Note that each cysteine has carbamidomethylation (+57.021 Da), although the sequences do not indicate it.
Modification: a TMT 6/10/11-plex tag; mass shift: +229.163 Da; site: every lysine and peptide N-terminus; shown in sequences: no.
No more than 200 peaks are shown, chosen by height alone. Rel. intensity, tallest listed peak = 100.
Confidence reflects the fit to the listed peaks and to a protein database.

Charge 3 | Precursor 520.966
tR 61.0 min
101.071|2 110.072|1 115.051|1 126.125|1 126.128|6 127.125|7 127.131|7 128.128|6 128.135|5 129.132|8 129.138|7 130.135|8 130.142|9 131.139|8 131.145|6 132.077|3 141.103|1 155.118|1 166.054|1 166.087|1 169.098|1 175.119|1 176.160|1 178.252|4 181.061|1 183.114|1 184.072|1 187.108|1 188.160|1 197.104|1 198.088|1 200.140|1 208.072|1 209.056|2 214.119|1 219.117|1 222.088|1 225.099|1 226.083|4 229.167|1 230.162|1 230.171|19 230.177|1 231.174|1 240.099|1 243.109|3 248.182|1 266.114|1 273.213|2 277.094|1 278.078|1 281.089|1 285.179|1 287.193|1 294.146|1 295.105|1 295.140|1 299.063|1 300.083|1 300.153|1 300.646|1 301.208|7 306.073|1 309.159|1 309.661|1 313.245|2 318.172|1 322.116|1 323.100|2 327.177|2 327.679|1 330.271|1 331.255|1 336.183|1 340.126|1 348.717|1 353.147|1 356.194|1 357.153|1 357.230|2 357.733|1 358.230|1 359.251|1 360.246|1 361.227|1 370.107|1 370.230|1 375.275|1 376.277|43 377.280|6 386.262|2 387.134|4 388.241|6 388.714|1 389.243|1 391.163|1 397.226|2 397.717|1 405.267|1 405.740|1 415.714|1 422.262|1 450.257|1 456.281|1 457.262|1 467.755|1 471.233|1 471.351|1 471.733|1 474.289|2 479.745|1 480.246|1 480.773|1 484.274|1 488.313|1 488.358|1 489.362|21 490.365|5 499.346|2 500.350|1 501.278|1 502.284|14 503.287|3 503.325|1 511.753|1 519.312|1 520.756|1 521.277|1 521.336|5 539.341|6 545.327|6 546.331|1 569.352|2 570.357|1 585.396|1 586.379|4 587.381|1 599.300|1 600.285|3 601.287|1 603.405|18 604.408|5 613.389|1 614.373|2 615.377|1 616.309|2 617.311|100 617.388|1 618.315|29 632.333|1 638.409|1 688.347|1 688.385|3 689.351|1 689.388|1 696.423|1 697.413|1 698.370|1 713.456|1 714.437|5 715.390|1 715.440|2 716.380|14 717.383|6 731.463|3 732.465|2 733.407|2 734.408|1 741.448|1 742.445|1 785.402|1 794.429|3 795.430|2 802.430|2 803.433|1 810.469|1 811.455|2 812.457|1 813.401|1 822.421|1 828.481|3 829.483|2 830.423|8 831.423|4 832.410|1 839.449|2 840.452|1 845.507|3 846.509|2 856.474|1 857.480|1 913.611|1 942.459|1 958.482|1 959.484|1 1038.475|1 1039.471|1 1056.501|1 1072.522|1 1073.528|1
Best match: ASNDVNQNLK
Estimated confidence: 0.99
PTMs: only the fixed ones; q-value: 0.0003; Source protein: Polyprenyl synthetase (Dhaf_3361, B8G2M9); Position in protein: 152-161; Precursor neutral mass: 1559.876 Da; Residues whose order the peaks leave open: none
Fragment assignments:
  101.07 Q immonium
  126.13 reporter ion
  126.13 reporter ion
  127.13 reporter ion
  127.13 reporter ion
  128.13 reporter ion
  128.14 reporter ion
  129.13 reporter ion
  129.14 reporter ion
  130.14 reporter ion
  130.14 reporter ion
  131.14 reporter ion
  131.15 reporter ion
  214.12 internal VN
  230.17 whole tag
  231.17 whole tag+i
  243.11 internal NQ
  273.21 a1
  301.21 b1
  356.19 internal QNL
  357.15 internal NQN
  359.25 y1-NH3
  360.25 a2
  370.23 b2-H2O
  376.28 y1
  377.28 y1+i
  388.24 b2
  389.24 b2+i
  471.35 y2-H2O
  474.29 a3
  484.27 b3-H2O
  489.36 y2
  490.37 y2+i
  502.28 b3
  503.29 b3+i
  585.40 y3-H2O
  586.38 y3-NH3
  587.38 y3-NH3+i
  599.30 b4-H2O
  600.29 b4-NH3
  601.29 b4-NH3+i
  603.41 y3
  604.41 y3+i
  617.31 b4
  618.32 b4+i
  688.39 a5
  689.39 a5+i
  698.37 b5-H2O
  713.46 y4-H2O
  714.44 y4-NH3
  715.44 y4-NH3+i
  716.38 b5
  717.38 b5+i
  731.46 y4
  732.47 y4+i
  802.43 a6
  803.43 a6+i
  813.40 b6-NH3
  828.48 y5-NH3
  829.48 y5-NH3+i
  830.42 b6
  831.42 b6+i
  845.51 y5
  846.51 y5+i
  958.48 b7
  959.48 b7+i
  1072.52 b8
  1073.53 b8+i

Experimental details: The sample analysed here came from Desulfitobacterium hafniense DCB-2. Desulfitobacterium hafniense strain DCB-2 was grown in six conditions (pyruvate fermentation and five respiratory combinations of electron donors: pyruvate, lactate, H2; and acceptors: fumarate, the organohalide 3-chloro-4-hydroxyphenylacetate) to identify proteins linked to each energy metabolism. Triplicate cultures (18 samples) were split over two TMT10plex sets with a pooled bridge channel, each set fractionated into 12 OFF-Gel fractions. The sample: strain: DCB-2; material: cells; extract: OFF-Gel peptide fraction; fraction: 03. Digest: trypsin. MS instrument: Orbitrap Fusion Lumos | fragmentation: HCD.